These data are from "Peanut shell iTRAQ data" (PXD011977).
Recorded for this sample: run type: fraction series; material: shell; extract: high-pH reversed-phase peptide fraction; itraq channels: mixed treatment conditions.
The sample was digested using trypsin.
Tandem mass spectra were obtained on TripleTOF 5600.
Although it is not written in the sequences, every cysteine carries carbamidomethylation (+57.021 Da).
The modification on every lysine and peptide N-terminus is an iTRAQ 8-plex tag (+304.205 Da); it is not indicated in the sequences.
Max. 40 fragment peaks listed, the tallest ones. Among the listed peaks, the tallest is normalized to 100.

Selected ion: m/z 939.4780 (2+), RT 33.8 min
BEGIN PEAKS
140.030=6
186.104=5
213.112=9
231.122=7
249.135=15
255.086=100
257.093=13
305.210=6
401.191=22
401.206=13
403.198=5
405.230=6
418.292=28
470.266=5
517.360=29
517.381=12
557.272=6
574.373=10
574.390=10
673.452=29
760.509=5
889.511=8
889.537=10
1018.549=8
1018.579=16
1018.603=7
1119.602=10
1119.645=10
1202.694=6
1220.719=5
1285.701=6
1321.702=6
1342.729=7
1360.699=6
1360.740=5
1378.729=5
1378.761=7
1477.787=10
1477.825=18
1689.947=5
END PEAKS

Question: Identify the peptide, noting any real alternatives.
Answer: IRGEQ(deam)Q(deam)RM(ox)GVPER
Assignment confidence: good
Competing matches: nothing close

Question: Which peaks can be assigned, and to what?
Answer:
mz,ion
418.292,b1
574.390,b2
889.511,b5
1018.549,b6
1321.702,b8
1378.729,b9
1477.787,b10
1360.699,b9-H2O

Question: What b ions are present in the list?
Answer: b1, b2, b5, b6, b8, b9 and b10.

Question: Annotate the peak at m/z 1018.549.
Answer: Peak m/z 1018.549 -> b6: the first 6 residues (IRGEQQ), charge 1+.

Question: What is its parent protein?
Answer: Uncharacterized protein (Ahy_A04g020455, A0A445DHS1), residues 1015 to 1027.